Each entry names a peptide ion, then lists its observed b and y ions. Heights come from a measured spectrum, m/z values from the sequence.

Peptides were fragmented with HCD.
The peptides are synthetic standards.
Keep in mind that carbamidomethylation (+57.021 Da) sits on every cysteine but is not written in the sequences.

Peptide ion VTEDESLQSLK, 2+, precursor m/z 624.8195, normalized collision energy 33
147.113; 24% = y1+ / 201.123; 47% = b2+ / 260.197; 11% = y2+ / 347.229; 47% = y3+ / 445.193; 8% = b4+
475.287; 34% = y4+ / 574.235; 6% = b5+ / 588.372; 23% = y5+ / 675.404; 47% = y6+ / 774.352; 2% = b7+
804.446; 39% = y7+ / 919.473; 100% = y8+ / 1048.516; 94% = y9+ / 1149.563; 48% = y10+

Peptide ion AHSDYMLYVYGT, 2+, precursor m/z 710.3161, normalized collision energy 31
120.066; 11% = y1+ / 177.087; 13% = y2+ / 209.103; 20% = b2+ / 296.135; 5% = b3+ / 340.150; 15% = y3+
353.137; 1% = b6++ / 409.679; 9% = b7++ / 411.162; 6% = b4+ / 439.219; 3% = y4+ / 491.210; 9% = b8++
540.745; 1% = b9++ / 574.226; 17% = b5+ / 602.282; 1% = y5+ / 705.266; 43% = b6+ / 818.350; 100% = b7+
981.413; 100% = b8+ / 1080.482; 50% = b9+ / 1243.545; 5% = b10+

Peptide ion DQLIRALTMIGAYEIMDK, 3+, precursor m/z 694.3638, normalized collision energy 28
147.113; 5% = y1+ / 244.093; 17% = b2+ / 262.140; 6% = y2+ / 349.203; 2% = b6++ / 357.177; 4% = b3+
393.180; 11% = y3+ / 399.689; 2% = y6++ / 456.269; 11% = b8++ / 506.264; 12% = y4+ / 520.260; 7% = y9++
521.789; 8% = b9++ / 578.331; 4% = b10++ / 606.842; 6% = b11++ / 626.362; 2% = b5+ / 635.307; 12% = y5+
636.304; 2% = y11++ / 697.399; 5% = b6+ / 798.370; 25% = y6+ / 806.415; 2% = y14++ / 810.483; 9% = b7+
862.957; 11% = y15++ / 869.407; 18% = y7+ / 910.476; 2% = b16++ / 911.531; 25% = b8+ / 919.499; 20% = y16++
926.429; 100% = y8+ / 1039.513; 19% = y9+ / 1042.571; 51% = b9+ / 1155.655; 5% = b10+ / 1170.553; 5% = y10+
1212.677; 4% = b11+ / 1271.601; 5% = y11+ / 1283.714; 2% = b12+

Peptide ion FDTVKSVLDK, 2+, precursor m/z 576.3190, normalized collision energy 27
147.113; 32% = y1+ / 262.140; 32% = y2+ / 263.103; 36% = b2+ / 345.213; 3% = y6++ / 364.150; 28% = b3+
375.224; 11% = y3+ / 394.747; 2% = y7++ / 445.271; 100% = y8++ / 463.219; 7% = b4+ / 474.292; 5% = y4+
502.785; 49% = y9++ / 561.324; 36% = y5+ / 591.314; 3% = b5+ / 678.346; 5% = b6+ / 689.419; 54% = y6+
777.414; 9% = b7+ / 788.488; 23% = y7+ / 889.535; 35% = y8+ / 1004.562; 13% = y9+ / 1005.525; 26% = b9+